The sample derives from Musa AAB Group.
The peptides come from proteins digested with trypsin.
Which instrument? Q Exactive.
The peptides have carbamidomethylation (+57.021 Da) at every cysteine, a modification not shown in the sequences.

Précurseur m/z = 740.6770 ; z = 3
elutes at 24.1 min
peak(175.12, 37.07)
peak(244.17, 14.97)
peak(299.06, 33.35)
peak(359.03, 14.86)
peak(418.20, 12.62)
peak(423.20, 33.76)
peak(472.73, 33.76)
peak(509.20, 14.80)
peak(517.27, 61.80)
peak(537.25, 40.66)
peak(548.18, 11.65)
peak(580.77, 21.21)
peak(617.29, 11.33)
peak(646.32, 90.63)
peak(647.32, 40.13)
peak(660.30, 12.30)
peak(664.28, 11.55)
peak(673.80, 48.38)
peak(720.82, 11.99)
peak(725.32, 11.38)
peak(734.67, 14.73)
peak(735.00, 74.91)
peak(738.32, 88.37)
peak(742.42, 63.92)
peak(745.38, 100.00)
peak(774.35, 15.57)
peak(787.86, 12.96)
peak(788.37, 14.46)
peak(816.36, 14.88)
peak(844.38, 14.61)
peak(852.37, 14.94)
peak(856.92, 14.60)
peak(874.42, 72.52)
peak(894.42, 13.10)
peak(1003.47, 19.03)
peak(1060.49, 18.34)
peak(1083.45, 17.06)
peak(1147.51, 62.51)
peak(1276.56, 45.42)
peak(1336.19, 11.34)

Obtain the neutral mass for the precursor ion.
The neutral mass is 2219.009 Da, from (m/z − 1.00728) × 3.

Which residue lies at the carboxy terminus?
It is arginine (R).

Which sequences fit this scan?
(ac)-AEEHHKAVESGEEVEVQDR
Probability: 99%

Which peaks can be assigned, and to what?
175.12,y1
418.20,y3
423.20,b7++
472.73,b8++
509.20,b4
517.27,y4
537.25,b9++
580.77,b10++
646.32,y5
673.80,b12++
734.67,precursor-H2O+++
735.00,precursor-NH3+++
738.32,b13++
745.38,y6
774.35,b6
787.86,b14++
852.37,b15++
874.42,y7
1003.47,y8
1060.49,y9
1147.51,y10
1276.56,y11

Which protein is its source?
(wild Malaysian banana) hypothetical protein (GSMUA_24200.1, A0A804L2Y5, Musa acuminata), residues 2 to 20 (shared; other genes: 1).

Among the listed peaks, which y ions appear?
y1, y3, y4, y5, y6, y7, y8, y9, y10 and y11.

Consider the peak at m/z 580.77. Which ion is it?
mz=580.77; ion=b10++; description=the first 10 residues (AEEHHKAVES), charge 2+